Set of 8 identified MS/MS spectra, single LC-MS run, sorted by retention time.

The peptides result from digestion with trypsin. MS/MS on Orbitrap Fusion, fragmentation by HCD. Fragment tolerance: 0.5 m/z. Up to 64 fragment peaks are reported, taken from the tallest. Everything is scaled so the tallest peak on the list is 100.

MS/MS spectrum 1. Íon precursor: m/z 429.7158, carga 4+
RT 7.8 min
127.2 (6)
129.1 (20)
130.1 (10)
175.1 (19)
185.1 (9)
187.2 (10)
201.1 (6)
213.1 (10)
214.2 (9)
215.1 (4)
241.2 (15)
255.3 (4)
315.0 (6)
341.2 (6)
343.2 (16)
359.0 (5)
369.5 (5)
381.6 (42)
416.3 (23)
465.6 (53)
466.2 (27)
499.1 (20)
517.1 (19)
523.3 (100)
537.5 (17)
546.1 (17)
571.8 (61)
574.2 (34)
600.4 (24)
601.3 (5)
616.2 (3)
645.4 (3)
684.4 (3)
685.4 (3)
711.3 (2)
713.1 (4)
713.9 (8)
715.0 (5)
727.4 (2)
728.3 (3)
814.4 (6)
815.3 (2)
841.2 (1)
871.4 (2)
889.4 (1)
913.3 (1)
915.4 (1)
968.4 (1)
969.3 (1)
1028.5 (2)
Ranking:
1. RGESSGPDVSREGVQR - confident
Labelled peaks: a(1) = 129.1, y(1) = 175.1, b(3) = 343.2, y(10)(3+) = 381.6, y(7)(2+) = 416.3, y(8)(2+) = 465.6, b(5)-18 = 499.1, b(5) = 517.1, y(9)(2+) = 523.3, y(10)(2+) = 571.8, b(6) = 574.2, y(11)(2+) = 600.4, y(6)-17 = 727.4, y(7)-17 = 814.4, y(7)-17+i = 815.3

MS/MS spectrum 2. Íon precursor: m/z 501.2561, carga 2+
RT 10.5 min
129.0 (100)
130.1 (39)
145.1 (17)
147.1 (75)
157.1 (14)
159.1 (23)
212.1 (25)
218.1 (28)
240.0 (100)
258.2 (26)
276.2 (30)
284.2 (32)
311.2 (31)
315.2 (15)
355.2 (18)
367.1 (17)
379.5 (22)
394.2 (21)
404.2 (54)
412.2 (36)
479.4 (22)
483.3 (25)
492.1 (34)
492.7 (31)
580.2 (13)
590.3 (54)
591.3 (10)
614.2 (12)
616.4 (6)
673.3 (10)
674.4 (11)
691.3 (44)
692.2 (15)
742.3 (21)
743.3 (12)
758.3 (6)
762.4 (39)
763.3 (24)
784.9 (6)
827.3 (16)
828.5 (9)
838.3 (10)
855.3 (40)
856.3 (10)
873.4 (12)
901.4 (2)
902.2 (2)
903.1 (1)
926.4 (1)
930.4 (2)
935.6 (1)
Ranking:
1. [Gln->pyro-Glu]-QQATWKEK - confident
Labelled peaks: y(1)-18 = 129.0, y(1) = 147.1, Imm-W = 159.1, a(2) = 212.1, b(2) = 240.0, y(2)-18 = 258.2, y(2) = 276.2, b(3) = 311.2, b(4)-18 = 394.2, y(3) = 404.2, b(4) = 412.2, precursor-18(2+) = 492.1, b(5)-18 = 580.2, y(4) = 590.3, y(4)+i = 591.3, y(5)-17 = 674.4, y(5) = 691.3, y(5)+i = 692.2, y(6) = 762.4, y(6)+i = 763.3, a(7) = 827.3, b(7)-17 = 838.3, b(7) = 855.3, b(7)+i = 856.3, y(7)-17 = 873.4

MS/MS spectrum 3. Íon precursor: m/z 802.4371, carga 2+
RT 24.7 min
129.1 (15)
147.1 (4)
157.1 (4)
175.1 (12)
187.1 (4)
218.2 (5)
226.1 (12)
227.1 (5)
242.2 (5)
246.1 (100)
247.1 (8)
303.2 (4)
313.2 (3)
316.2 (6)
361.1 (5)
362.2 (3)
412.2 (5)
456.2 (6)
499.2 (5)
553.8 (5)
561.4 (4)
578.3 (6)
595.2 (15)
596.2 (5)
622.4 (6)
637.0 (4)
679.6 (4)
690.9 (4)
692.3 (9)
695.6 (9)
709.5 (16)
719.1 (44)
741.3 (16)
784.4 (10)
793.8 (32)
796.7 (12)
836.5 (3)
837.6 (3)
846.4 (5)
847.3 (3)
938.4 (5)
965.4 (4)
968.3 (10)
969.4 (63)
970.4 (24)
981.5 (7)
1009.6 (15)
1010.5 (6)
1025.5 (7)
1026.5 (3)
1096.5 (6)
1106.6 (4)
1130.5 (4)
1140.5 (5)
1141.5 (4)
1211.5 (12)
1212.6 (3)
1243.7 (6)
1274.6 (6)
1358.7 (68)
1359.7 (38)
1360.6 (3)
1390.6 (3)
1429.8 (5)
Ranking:
1. GAIAGLREQIPHDAR - confident
Labelled peaks: b(2) = 129.1, y(1)-18 = 157.1, y(1) = 175.1, b(3) = 242.2, y(2) = 246.1, b(4) = 313.2, y(3) = 361.1, y(9)(2+) = 561.4, y(5)-17 = 578.3, y(5) = 595.2, y(5)+i = 596.2, b(7)-17 = 622.4, precursor-18(2+) = 793.8, y(7) = 836.5, y(8) = 965.4, b(10) = 1009.6, b(10)+i = 1010.5, b(11) = 1106.6, b(12) = 1243.7, y(11)-17 = 1274.6, b(13) = 1358.7, b(13)+i = 1359.7, b(14) = 1429.8

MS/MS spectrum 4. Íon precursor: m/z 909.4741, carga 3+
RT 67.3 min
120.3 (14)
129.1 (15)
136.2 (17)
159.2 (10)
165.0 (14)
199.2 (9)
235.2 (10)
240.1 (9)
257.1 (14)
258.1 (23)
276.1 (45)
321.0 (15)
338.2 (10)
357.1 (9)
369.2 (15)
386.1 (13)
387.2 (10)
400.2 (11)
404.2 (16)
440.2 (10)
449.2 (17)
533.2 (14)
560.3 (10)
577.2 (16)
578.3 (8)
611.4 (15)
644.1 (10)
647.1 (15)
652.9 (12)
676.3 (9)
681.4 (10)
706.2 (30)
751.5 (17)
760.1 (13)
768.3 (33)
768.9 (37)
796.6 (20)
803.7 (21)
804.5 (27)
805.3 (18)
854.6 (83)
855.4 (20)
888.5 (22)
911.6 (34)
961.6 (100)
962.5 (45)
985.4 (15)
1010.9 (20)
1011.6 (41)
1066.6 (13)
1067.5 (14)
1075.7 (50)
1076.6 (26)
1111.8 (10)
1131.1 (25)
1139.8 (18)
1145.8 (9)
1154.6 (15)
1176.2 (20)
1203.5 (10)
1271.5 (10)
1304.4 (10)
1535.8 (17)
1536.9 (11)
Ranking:
1. [Acetyl]-MFQQEVTITAPNGLHTRPAAQFVK - fairly confident
Labelled peaks: Imm-F = 120.3, y(1)-18 = 129.1, b(2) = 321.0, b(3) = 449.2, b(4)-17 = 560.3, b(4) = 577.2, b(5) = 706.2, y(14)(2+) = 768.3, y(16)(2+) = 854.6, y(18)(2+) = 961.6, y(19)(2+) = 1010.9, y(20)-18(2+) = 1066.6, y(20)(2+) = 1075.7, y(21)(2+) = 1139.8, y(10) = 1154.6, y(22)(2+) = 1203.5, b(11)-17 = 1271.5, y(14) = 1535.8, y(14)+i = 1536.9

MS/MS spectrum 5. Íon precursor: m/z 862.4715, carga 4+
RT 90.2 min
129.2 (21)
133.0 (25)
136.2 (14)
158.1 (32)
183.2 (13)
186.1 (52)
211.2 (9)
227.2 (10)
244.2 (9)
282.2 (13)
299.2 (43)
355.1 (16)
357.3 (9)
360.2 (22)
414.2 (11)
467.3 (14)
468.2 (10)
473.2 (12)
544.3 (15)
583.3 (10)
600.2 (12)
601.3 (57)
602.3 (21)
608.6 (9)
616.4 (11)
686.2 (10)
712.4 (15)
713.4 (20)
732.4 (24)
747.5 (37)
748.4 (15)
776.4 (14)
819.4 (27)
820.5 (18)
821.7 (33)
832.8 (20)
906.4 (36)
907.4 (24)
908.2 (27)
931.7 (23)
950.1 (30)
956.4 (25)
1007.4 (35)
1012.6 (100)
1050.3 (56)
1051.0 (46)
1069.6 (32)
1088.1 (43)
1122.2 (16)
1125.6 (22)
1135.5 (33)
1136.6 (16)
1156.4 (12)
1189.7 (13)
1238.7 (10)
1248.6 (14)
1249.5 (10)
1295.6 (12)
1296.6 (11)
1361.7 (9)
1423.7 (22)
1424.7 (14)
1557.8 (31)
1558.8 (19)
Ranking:
1. NAIDWLSRLPEQPLAGKPVLIQTSSMGAIGGAR - confident
Labelled peaks: a(2) = 158.1, b(2) = 186.1, b(3)-17 = 282.2, b(3) = 299.2, b(6)(2+) = 357.3, y(4) = 360.2, b(4) = 414.2, y(5) = 473.2, y(6) = 544.3, y(7)-18 or b(5)-17 = 583.3, b(5) = 600.2, y(7) = 601.3, y(7)+i = 602.3, b(6) = 713.4, y(8) = 732.4, y(9) = 819.4, y(9)+i = 820.5, y(10) = 906.4, y(10)+i = 907.4, b(8) = 956.4, y(11) = 1007.4, y(21)(2+) = 1012.6, y(30)(3+) = 1050.3, b(9) = 1069.6, y(31)(3+) = 1088.1, y(12) = 1135.5, y(12)+i = 1136.6, y(24)(2+) = 1189.7, y(13) = 1248.6, y(13)+i = 1249.5, b(11) = 1295.6, b(11)+i = 1296.6, y(14) = 1361.7, b(12) = 1423.7, b(12)+i = 1424.7, y(16) = 1557.8, y(16)+i = 1558.8

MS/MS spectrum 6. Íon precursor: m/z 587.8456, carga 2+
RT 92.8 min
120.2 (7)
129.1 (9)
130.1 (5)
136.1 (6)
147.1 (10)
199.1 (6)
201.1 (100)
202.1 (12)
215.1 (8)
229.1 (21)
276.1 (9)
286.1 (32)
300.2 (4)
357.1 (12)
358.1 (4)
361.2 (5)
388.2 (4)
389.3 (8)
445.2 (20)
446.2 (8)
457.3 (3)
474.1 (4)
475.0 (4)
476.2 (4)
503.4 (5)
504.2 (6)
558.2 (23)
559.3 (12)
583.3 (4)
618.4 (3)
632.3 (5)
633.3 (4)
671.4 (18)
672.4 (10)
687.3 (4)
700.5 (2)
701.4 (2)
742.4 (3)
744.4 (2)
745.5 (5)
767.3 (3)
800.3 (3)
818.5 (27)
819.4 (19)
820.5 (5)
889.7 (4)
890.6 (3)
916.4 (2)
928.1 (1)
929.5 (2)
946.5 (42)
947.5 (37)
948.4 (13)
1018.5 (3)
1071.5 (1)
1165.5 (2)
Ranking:
1. DIGAFILGQIK - confident
Labelled peaks: y(1)-18 = 129.1, y(1) = 147.1, a(2) = 201.1, b(2) = 229.1, b(3) = 286.1, b(4) = 357.1, y(3) = 388.2, y(4) = 445.2, y(4)+i = 446.2, a(5) = 476.2, b(5) = 504.2, y(5) = 558.2, y(6) = 671.4, y(7) = 818.5, y(9)-17 = 929.5, y(9) = 946.5

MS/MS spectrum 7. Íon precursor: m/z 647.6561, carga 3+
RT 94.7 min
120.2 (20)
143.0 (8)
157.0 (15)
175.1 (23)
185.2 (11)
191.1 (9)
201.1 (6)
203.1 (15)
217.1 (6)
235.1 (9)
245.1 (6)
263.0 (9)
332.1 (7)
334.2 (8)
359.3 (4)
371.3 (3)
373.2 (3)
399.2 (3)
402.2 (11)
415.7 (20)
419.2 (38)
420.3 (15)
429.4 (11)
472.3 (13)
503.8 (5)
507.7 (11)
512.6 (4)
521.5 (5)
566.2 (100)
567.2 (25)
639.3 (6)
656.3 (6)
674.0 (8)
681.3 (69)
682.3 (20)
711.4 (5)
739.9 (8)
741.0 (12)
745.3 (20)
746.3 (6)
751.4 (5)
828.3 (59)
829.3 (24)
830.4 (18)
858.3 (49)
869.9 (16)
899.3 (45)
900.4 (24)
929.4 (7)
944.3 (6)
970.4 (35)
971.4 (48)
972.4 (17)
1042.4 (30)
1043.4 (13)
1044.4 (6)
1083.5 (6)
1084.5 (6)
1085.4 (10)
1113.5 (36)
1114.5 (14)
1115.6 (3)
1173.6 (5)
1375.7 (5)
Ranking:
1. SDEEGRALLAAFDFPFR - confident
Labelled peaks: Imm-F = 120.2, y(1)-18 = 157.0, y(1) = 175.1, b(2) = 203.1, b(3) = 332.1, b(7)(2+) = 373.2, y(3)-17 = 402.2, y(3) = 419.2, b(8)(2+) = 429.4, b(10)-18(2+) = 512.6, y(4) = 566.2, y(4)+i = 567.2, b(6)-18 = 656.3, y(5) = 681.3, y(5)+i = 682.3, y(13)(2+) = 741.0, b(7) = 745.3, b(7)+i = 746.3, y(6) = 828.3, y(6)+i = 829.3, b(8) = 858.3, y(15)(2+) = 869.9, y(7) = 899.3, y(7)+i = 900.4, y(8) = 970.4, b(9) = 971.4, b(9)+i = 972.4, b(10) = 1042.4, b(10)+i = 1043.4, y(9) = 1083.5, b(11) = 1113.5, b(11)+i = 1114.5, b(13) = 1375.7

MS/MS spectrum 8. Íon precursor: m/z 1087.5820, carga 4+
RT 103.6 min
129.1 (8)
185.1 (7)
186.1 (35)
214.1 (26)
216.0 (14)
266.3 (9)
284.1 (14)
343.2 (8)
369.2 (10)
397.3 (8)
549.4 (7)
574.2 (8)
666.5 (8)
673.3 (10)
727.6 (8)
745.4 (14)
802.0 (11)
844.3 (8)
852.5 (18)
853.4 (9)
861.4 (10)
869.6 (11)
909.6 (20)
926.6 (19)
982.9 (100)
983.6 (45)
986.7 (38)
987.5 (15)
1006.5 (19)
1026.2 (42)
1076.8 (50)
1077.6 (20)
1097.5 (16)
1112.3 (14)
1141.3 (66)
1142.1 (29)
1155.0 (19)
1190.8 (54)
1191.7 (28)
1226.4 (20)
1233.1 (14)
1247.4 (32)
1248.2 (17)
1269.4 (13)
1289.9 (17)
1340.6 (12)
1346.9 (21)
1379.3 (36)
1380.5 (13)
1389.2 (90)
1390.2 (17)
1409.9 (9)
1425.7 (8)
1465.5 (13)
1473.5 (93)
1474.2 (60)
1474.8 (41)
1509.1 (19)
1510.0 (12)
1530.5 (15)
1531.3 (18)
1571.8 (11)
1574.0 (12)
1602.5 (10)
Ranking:
1. NTEQAAFVVLKSPSVPSVLVETSFITNPEEERLLGTAAFR - fairly confident
Labelled peaks: b(2) = 216.0, b(7)-17 or y(13)(2+) = 745.4, y(14)(2+) = 802.0, b(8)-17 = 844.3, y(15)(2+) = 852.5, b(8) = 861.4, y(25)(3+) = 926.6, y(18)(2+) = 1026.2, y(19)(2+) = 1076.8, y(20)(2+) = 1141.3, y(21)(2+) = 1190.8, y(22)(2+) = 1247.4, y(24)(2+) = 1340.6, y(25)(2+) = 1389.2, y(28)(2+) = 1530.5, b(15) = 1571.8, y(29)(2+) = 1574.0